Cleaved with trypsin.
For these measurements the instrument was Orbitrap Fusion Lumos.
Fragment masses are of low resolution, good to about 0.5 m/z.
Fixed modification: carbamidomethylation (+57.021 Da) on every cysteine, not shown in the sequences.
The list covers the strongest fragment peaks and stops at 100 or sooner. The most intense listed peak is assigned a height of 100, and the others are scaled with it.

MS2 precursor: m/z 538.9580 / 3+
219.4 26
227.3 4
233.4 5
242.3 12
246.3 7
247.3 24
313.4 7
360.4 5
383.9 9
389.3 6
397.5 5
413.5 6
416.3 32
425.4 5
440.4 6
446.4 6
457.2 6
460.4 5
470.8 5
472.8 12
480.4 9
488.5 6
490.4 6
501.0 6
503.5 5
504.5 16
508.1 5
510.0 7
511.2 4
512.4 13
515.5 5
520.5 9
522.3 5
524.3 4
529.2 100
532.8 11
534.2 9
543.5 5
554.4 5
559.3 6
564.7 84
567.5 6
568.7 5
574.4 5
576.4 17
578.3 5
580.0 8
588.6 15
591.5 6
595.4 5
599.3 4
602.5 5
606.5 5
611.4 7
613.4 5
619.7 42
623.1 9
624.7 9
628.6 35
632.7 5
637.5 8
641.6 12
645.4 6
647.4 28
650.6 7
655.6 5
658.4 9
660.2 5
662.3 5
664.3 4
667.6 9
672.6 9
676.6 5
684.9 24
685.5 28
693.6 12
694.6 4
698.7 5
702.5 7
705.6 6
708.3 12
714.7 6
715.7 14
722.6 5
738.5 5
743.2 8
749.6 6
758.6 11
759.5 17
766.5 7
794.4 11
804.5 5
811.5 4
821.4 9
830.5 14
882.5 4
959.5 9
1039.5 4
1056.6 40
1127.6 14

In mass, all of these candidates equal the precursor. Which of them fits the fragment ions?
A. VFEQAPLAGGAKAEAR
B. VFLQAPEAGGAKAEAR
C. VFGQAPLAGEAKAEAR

Option B, VFLQAPEAGGAKAEAR. Number of matched b and y ions: 14 for A, 21 for B and 11 for C.

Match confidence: 0.99
What each peak is:
246.3,y2+
446.4,y4+
574.4,y5+
645.4,y6+
702.5,y7+
759.5,y8+
830.5,y9+
959.5,y10+
480.4,y10++
1056.6,y11+
529.2,y11++
1127.6,y12+
564.7,y12++
628.6,y13++
684.9,y14++
758.6,y15++
247.3,b2+
360.4,b3+
559.3,b5+
512.4,b11-H2O++
576.4,b12-H2O++